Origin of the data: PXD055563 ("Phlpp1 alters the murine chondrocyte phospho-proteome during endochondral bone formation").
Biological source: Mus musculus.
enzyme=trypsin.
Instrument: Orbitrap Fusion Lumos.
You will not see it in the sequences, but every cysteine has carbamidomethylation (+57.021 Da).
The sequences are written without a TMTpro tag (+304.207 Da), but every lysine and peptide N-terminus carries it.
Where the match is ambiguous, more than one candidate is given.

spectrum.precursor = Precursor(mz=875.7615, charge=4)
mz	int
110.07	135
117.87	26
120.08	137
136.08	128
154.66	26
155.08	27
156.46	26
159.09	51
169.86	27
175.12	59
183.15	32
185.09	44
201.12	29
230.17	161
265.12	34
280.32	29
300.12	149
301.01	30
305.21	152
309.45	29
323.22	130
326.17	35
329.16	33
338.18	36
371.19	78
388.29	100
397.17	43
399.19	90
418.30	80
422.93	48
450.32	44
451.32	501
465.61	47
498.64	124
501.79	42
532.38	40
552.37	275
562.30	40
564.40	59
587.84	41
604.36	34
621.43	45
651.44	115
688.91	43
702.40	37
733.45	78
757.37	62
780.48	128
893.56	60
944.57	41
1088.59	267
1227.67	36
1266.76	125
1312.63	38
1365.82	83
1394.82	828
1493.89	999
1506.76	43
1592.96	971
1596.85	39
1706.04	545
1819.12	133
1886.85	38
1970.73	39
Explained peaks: y_1 (451.32), y_2 (552.37), y_3 (651.44), y_4 (780.48), y_5 (893.56), b_6 (1266.76), b_7 (1394.82), b_8 (1493.89), b_9 (1592.96), b_10 (1706.04), b_11 (1819.12), b_7-H2O 2+ (688.91), b_12-H2O 2+ (944.57), PS internal (185.09), LS internal (201.12), PSD internal (300.12), PSDV internal (399.19), whole tag (305.21)
Peptide candidates:
1. KLNSNTQVVLLSATMPSDVLEVTK - 90%
Modified residues: only the fixed ones; Precursor error: +0.5 ppm; Matched intensity: 65%; Bond coverage: 11 of 23; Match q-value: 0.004; Species: Mus musculus; Measured neutral mass: 3499.017 Da; Specificity: one end was not made by the enzyme; Residues whose order the peaks leave open: K1-T6, S12-V19